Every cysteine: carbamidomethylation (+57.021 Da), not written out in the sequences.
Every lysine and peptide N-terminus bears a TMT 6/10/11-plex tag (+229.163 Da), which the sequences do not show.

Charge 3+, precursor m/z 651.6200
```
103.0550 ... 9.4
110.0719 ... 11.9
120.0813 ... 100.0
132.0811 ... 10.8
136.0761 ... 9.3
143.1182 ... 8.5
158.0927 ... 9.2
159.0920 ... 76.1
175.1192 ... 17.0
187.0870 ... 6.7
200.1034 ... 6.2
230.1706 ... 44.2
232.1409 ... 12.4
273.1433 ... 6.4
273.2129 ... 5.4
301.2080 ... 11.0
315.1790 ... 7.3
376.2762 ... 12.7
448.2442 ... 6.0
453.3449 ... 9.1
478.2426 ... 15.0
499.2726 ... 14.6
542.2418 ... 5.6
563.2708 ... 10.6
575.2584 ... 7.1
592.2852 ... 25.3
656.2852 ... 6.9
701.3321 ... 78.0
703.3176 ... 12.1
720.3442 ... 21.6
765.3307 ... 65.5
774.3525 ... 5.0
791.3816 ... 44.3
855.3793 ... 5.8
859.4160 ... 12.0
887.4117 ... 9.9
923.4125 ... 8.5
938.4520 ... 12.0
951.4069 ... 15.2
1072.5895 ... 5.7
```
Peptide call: AM(ox)DSDWFAQNYM(ox)GR
Est. probability: 0.90
Elemental formula: C81[13C]4H122N21[15N]O27S2 | Monoisotopic mass: 1951.8396 Da | Precursor error: -0.7 ppm | Explained intensity: 85% | Precursor neutral mass: 1951.838 Da | Order taken from the database: S4-D5, A8-Q9, Y11-M12
Annotation: y1 (175.1192) | y2 (232.1409) | y4 (542.2418) | y5 (656.2852) | y7 (855.3793) | b1 (301.2080) | b2 (448.2442) | b3 (563.2708) | b5 (765.3307) | b6 (951.4069) | y1-NH3 (158.0927) | y3-CH4SO (315.1790) | y4-CH4SO (478.2426) | y5-CH4SO (592.2852) | y6-CH4SO (720.3442) | y7-CH4SO (791.3816) | y8-CH4SO (938.4520) | b3-CH4SO (499.2726) | b5-CH4SO (701.3321) | b6-CH4SO (887.4117) | a1 (273.2129) | a6 (923.4125) | int(AQ) (200.1034) | imm F (120.0813) | imm Y (136.0761) | imm W (159.0920) | cleaved tag (230.1706)

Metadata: The sample comes from Mus musculus. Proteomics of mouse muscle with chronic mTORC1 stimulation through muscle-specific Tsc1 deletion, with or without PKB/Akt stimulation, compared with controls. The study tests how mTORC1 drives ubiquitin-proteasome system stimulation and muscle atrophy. Conditions of this sample: material: skeletal muscle. The peptides result from digestion with trypsin. Run on Q Exactive HF.